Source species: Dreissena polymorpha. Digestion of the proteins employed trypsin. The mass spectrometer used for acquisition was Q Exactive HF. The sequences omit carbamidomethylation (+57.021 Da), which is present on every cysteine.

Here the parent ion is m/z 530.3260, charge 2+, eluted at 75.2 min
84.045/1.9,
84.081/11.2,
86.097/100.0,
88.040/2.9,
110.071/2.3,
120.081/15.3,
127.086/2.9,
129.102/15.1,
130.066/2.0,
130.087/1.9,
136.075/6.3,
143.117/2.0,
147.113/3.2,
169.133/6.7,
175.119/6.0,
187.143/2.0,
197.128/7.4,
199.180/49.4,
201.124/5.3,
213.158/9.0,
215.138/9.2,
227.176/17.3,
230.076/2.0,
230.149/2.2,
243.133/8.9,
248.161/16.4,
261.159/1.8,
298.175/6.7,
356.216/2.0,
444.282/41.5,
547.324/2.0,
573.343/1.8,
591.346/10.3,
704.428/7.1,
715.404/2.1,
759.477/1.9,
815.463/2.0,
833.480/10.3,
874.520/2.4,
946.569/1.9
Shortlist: {"LLELFPVTK": 0.99}
Calculated mass: 1058.6376 Da; Mass error: -0.1 ppm; Intensity explained: 89%; Bond coverage: 7 of 8; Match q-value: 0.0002; From protein: W2 domain-containing protein (DPMN_001993, A0A9D4MLZ7); Neutral mass: 1058.637 Da; Order not fixed by the main ion series: P6-V7
Annotation:
84.045/1.9 <imm. E-H2O>,
84.081/11.2 <imm. K-NH3>,
86.097/100.0 <imm. L/I>,
88.040/2.9 <unassigned>,
110.071/2.3 <unassigned>,
120.081/15.3 <imm. F>,
127.086/2.9 <unassigned>,
129.102/15.1 <y1-H2O>,
130.066/2.0 <unassigned>,
130.087/1.9 <y1-NH3>,
136.075/6.3 <unassigned>,
143.117/2.0 <unassigned>,
147.113/3.2 <y1>,
169.133/6.7 <internal-PV-CO>,
175.119/6.0 <unassigned>,
187.143/2.0 <unassigned>,
197.128/7.4 <internal-PV>,
199.180/49.4 <a2>,
201.124/5.3 <internal-VT>,
213.158/9.0 <unassigned>,
215.138/9.2 <internal-LE-CO>,
227.176/17.3 <b2>,
230.076/2.0 <unassigned>,
230.149/2.2 <y2-H2O>,
243.133/8.9 <internal-LE>,
248.161/16.4 <y2>,
261.159/1.8 <internal-LF>,
298.175/6.7 <internal-PVT>,
356.216/2.0 <b3>,
444.282/41.5 <y4>,
547.324/2.0 <unassigned>,
573.343/1.8 <y5-H2O>,
591.346/10.3 <y5>,
704.428/7.1 <y6>,
715.404/2.1 <unassigned>,
759.477/1.9 <unassigned>,
815.463/2.0 <y7-H2O>,
833.480/10.3 <y7>,
874.520/2.4 <unassigned>,
946.569/1.9 <y8>